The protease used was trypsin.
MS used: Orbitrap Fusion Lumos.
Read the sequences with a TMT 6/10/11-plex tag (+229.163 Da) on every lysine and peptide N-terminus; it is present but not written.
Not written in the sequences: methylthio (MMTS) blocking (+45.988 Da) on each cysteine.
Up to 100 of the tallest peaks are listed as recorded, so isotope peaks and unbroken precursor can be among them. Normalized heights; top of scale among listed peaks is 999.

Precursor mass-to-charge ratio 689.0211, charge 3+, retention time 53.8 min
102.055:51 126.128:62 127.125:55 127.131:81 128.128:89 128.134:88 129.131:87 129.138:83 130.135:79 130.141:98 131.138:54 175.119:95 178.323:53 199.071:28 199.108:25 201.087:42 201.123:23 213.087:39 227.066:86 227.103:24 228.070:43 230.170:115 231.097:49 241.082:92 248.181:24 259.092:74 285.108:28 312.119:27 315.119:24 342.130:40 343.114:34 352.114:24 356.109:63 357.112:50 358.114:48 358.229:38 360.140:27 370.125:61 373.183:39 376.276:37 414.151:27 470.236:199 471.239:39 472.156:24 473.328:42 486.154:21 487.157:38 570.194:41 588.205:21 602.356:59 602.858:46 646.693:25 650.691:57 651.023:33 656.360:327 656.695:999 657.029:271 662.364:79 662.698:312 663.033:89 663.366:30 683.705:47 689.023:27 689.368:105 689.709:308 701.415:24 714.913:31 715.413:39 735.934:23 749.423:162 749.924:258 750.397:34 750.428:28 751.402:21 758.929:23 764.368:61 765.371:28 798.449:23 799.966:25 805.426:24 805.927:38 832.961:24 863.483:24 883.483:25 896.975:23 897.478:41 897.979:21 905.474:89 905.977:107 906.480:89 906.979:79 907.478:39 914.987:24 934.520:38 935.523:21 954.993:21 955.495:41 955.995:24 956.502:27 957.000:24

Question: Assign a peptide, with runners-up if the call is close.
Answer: QSFASLALRPQSPCER
Conf.: 99%

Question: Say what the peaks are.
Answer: 175.119 y1; 358.229 b1; 750.397 b5; 863.483 b6; 934.520 b7; 602.356 b9 2+; 714.913 b11 2+; 749.423 b12-H2O 2+; 689.023 p 3+; 102.055 immonium E; 230.170 cleaved tag; 126.128 tag reporter; 127.125 tag reporter; 127.131 tag reporter; 128.128 tag reporter; 128.134 tag reporter; 129.131 tag reporter; 129.138 tag reporter; 130.135 tag reporter; 130.141 tag reporter; 131.138 tag reporter; 602.858 b9 2+ M+1; 715.413 b11 2+ M+1; 749.924 b12-H2O 2+ M+1; 750.428 b12-H2O 2+ M+2; 751.402 b5 M+1; 935.523 b7 M+1

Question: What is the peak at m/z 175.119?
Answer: The signal at m/z 175.119 corresponds to y1, namely the last residue (R), charge 1+.

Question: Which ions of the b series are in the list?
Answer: b1, b5, b6, b7, b9 and b11.

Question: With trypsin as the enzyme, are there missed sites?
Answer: Zero.